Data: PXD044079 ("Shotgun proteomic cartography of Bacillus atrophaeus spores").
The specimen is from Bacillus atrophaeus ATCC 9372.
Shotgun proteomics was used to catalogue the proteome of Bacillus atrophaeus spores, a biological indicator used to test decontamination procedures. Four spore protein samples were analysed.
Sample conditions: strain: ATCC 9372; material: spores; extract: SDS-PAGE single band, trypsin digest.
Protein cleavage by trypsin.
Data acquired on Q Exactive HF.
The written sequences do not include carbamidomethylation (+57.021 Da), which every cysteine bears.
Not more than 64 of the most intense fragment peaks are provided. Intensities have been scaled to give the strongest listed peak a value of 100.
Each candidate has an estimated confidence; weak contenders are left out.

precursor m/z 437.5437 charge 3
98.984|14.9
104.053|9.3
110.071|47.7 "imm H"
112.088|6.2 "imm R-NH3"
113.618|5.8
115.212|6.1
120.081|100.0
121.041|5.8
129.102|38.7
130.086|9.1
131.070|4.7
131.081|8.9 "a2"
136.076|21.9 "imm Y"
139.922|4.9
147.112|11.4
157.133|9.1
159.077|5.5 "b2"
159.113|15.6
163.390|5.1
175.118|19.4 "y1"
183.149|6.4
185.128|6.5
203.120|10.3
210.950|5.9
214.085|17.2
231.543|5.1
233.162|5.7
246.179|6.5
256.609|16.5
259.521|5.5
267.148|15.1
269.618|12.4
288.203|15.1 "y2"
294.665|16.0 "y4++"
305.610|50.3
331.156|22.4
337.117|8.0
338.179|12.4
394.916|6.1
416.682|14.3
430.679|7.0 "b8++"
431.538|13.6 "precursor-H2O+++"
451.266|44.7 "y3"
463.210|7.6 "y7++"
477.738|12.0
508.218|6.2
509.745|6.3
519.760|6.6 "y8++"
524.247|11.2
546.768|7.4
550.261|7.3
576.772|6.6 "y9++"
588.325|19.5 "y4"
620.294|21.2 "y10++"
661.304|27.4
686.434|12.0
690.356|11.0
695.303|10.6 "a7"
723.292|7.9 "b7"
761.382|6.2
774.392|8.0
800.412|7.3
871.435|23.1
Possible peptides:
1. ASNLADIHYIR + a calcium ion in place of two protons (+37.947 Da) (site open) - fairly high
Organism: Bacillus atrophaeus; Precursor neutral mass: 1309.609 Da